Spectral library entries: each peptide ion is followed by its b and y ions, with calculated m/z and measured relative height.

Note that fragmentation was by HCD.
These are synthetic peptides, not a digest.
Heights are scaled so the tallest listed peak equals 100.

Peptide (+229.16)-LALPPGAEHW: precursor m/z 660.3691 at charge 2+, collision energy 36
205.097[2%] [y1]
342.156[25%] [y2]
343.254[12%] [b1]
414.291[43%] [b2]
471.199[2%] [y3]
527.375[100%] [b3]
542.236[1%] [y4]
558.324[8%] [b9^2+]
599.257[2%] [y5]
624.428[6%] [b4]
696.310[6%] [y6]
778.502[10%] [b6]
793.363[22%] [y7]
849.540[14%] [b7]
978.582[35%] [b8]

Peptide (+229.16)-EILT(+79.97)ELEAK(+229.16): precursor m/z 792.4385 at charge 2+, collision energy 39
359.213[89%] [b1]
376.276[100%] [y1]
447.313[40%] [y2]
472.297[55%] [b2]
576.355[20%] [y3]
585.381[29%] [b3]
689.440[19%] [y4]
818.482[17%] [y5]

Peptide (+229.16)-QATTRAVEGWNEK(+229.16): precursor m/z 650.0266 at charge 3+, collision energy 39
358.229[54%] [b1]
376.276[100%] [y1]
394.235[38%] [b5^2+]
429.266[23%] [b2]
505.318[46%] [y2]
530.314[46%] [b3]
543.809[54%] [b8^2+]
572.320[15%] [b9^2+]
619.361[62%] [y3]
631.361[23%] [b4]
665.359[8%] [b10^2+]
722.381[15%] [b11^2+]
786.902[23%] [b12^2+]
795.925[62%] [y12^2+]
805.441[15%] [y4]
862.462[62%] [y5]
991.505[23%] [y6]
1090.573[8%] [y7]
1161.610[8%] [y8]

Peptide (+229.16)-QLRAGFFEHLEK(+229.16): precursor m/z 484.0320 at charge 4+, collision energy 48
120.081[100%] [imm(F)]
253.163[6%] [y2^2+]
314.211[9%] [b3^2+]
349.729[2%] [b4^2+]
358.229[33%] [b1]
376.276[40%] [y1]
378.234[17%] [y4^2+]
451.774[19%] [b6^2+]
471.313[15%] [b2]
505.318[47%] [y2]
525.308[11%] [b7^2+]
589.830[11%] [b8^2+]
618.402[18%] [y3]
627.414[2%] [b3]
658.359[1%] [b9^2+]
755.461[6%] [y4]
902.541[8%] [b6]
1049.609[3%] [b7]
1178.641[3%] [y7]

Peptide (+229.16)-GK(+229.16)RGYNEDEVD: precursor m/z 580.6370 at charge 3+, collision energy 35
134.045[15%] [y1]
233.113[11%] [y2]
400.779[3%] [b3^2+]
567.843[3%] [b6^2+]
632.364[7%] [b7^2+]
689.878[92%] [b8^2+]
754.399[100%] [b9^2+]
803.933[4%] [b10^2+]

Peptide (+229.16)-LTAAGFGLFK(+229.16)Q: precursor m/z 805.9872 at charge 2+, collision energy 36
147.076[4%] [y1]
343.254[100%] [b1]
444.302[63%] [b2]
504.334[50%] [y2]
515.339[65%] [b3]
586.376[54%] [b4]
643.398[35%] [b5]
651.403[44%] [y3]
732.953[62%] [b10^2+]
764.487[11%] [y4]
790.466[28%] [b6]
821.508[44%] [y5]
847.488[37%] [b7]
960.572[31%] [b8]
968.577[19%] [y6]
1025.598[44%] [y7]
1096.635[32%] [y8]
1107.640[19%] [b9]
1167.672[24%] [y9]
1268.720[40%] [y10]

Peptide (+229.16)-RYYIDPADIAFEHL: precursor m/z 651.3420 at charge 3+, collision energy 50
193.639[13%] [b1^2+]
269.161[23%] [y2]
275.171[7%] [b2^2+]
356.703[9%] [b3^2+]
386.271[10%] [b1]
398.203[2%] [y3]
413.245[5%] [b4^2+]
470.758[100%] [b5^2+]
519.284[8%] [b6^2+]
549.335[4%] [b2]
554.803[2%] [b7^2+]
612.317[31%] [b8^2+]
712.398[5%] [b3]
825.482[5%] [b4]
940.509[23%] [b5]
1223.626[7%] [b8]

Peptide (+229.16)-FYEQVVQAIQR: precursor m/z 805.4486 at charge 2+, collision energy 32
175.119[72%] [y1]
303.178[15%] [y2]
377.239[96%] [b1]
416.262[11%] [y3]
487.299[21%] [y4]
540.302[41%] [b2]
615.357[26%] [y5]
669.345[61%] [b3]
714.426[41%] [y6]
797.403[92%] [b4]
813.494[30%] [y7]
896.472[92%] [b5]
941.553[58%] [y8]
995.540[63%] [b6]
1070.595[50%] [y9]
1123.599[42%] [b7]
1194.636[41%] [b8]
1233.659[100%] [y10]
1307.720[21%] [b9]
1435.778[21%] [b10]

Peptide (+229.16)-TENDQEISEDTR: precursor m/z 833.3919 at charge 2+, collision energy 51
175.119[46%] [y1]
276.167[100%] [y2]
331.218[17%] [b1]
391.194[3%] [y3]
460.260[16%] [b2]
574.303[11%] [b3]
607.268[1%] [y5]
689.330[40%] [b4]
720.352[1%] [y6]
817.389[9%] [b5]
946.432[5%] [b6]
977.453[1%] [y8]

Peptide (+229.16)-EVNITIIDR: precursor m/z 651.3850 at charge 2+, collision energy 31
175.119[100%] [y1]
290.146[5%] [y2]
359.213[31%] [b1]
403.230[4%] [y3]
458.281[15%] [b2]
516.314[4%] [y4]
572.324[28%] [b3]
617.362[11%] [y5]
685.408[32%] [b4]
730.446[9%] [y6]
786.456[49%] [b5]
844.489[22%] [y7]
899.540[40%] [b6]
943.557[35%] [y8]
1012.624[15%] [b7]
1127.651[71%] [b8]

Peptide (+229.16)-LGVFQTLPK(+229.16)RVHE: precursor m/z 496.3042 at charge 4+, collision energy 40
148.060[4%] [y1]
285.119[8%] [y2]
332.205[2%] [y6^3+]
343.254[13%] [b1]
384.188[2%] [y3]
400.276[74%] [b2]
497.803[63%] [y6^2+]
499.344[100%] [b3]
533.676[2%] [b10^3+]
554.345[17%] [y7^2+]
604.869[50%] [y8^2+]
612.385[1%] [b12^3+]
646.413[25%] [b4]
668.899[20%] [y9^2+]
742.433[5%] [y10^2+]
774.471[7%] [b5]
875.519[3%] [b6]
994.600[3%] [y6]

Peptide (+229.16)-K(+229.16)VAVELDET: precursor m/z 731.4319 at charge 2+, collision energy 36
120.066[3%] [y1]
428.805[24%] [b4^2+]
493.326[74%] [b5^2+]
549.868[16%] [b6^2+]
587.428[8%] [b1]
607.381[100%] [b7^2+]
671.903[20%] [b8^2+]
686.497[5%] [b2]
757.534[9%] [b3]
856.602[6%] [b4]
985.645[8%] [b5]
1098.729[2%] [b6]
1213.756[4%] [b7]

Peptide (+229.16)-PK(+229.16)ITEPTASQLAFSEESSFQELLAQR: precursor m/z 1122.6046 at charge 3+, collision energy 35
175.119[16%] [y1]
303.178[7%] [y2]
342.744[5%] [b2^2+]
374.215[19%] [y3]
399.286[5%] [b3^2+]
449.810[6%] [b4^2+]
487.299[14%] [y4]
514.331[33%] [b5^2+]
562.858[13%] [b6^2+]
600.383[15%] [y5]
613.381[31%] [b7^2+]
648.900[39%] [b8^2+]
684.481[7%] [b2]
692.416[44%] [b9^2+]
729.425[11%] [y6]
756.445[100%] [b10^2+]
797.565[7%] [b3]
812.987[54%] [b11^2+]
848.506[40%] [b12^2+]
857.484[15%] [y7]
898.613[8%] [b4]
922.040[8%] [b13^2+]
965.556[3%] [b14^2+]
1004.552[13%] [y8]
1027.655[40%] [b5]
1091.584[29%] [y9]
1094.599[4%] [b16^2+]
1178.616[30%] [y10]
1225.756[7%] [b7]
1296.793[11%] [b8]
1307.659[23%] [y11]
1383.825[11%] [b9]
1436.702[19%] [y12]
1511.883[6%] [b10]
1523.734[30%] [y13]
1624.967[3%] [b11]
1670.802[20%] [y14]
1696.005[3%] [b12]
1741.839[15%] [y15]
1854.923[5%] [y16]